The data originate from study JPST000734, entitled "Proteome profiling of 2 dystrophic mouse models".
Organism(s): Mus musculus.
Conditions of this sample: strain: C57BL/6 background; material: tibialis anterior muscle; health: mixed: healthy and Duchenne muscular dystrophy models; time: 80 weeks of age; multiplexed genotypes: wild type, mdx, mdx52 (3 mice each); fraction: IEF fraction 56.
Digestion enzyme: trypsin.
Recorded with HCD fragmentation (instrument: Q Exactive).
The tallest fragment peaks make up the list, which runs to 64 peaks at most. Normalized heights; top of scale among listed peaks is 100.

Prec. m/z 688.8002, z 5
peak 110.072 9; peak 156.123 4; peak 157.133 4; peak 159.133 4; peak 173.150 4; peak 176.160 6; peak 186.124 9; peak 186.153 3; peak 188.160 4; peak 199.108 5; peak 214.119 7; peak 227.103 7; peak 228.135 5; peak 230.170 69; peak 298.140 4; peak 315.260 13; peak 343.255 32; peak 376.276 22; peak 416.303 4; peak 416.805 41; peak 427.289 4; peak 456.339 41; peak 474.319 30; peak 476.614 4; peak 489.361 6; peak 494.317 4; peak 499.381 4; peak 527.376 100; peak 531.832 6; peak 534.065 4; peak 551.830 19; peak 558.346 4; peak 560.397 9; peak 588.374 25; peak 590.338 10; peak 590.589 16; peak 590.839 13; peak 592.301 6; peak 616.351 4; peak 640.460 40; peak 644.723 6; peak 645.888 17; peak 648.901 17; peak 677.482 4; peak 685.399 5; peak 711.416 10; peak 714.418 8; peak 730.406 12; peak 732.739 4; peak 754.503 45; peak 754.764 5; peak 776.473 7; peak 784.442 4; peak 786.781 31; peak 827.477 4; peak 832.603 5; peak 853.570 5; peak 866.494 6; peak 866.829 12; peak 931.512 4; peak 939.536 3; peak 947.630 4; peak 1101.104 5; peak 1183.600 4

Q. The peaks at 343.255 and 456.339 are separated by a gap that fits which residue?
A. Observed difference: 113.084. Matching residue: leucine or isoleucine (L/I). Residue mass: 113.084.

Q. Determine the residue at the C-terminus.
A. Lysine [K].

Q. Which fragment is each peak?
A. 110.072 is imm. H | 186.124 is internal NV-CO | 199.108 is internal PE-CO | 214.119 is internal NV | 227.103 is internal PE | 228.135 is internal IN | 230.170 is intact tag | 298.140 is internal PEA | 315.260 is a1 | 343.255 is b1 | 376.276 is y1 | 416.805 is y3++ | 456.339 is b2 | 474.319 is y4++ | 476.614 is y8+++ | 499.381 is a3 | 527.376 is b3 | 531.832 is y5++ | 558.346 is internal AEK[TMT6plex] | 588.374 is y6++ | 640.460 is b4 | 644.723 is y10+++ | 645.888 is y7++ | 685.399 is parent-NH3^5 | 711.416 is y12+++ | 714.418 is y8++ | 754.503 is b5 | 784.442 is internal PEAEK[TMT6plex] | 786.781 is y14+++ | 832.603 is y3 | 853.570 is b6 | 931.512 is internal PEAEK[TMT6plex]F | 947.630 is y4

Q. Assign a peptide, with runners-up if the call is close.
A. [TMT6plex]-IIAINVNDPEAEK[TMT6plex]FHDIDDVK[TMT6plex]K[TMT6plex]
Match confidence: 99%
Competing matches: none in contention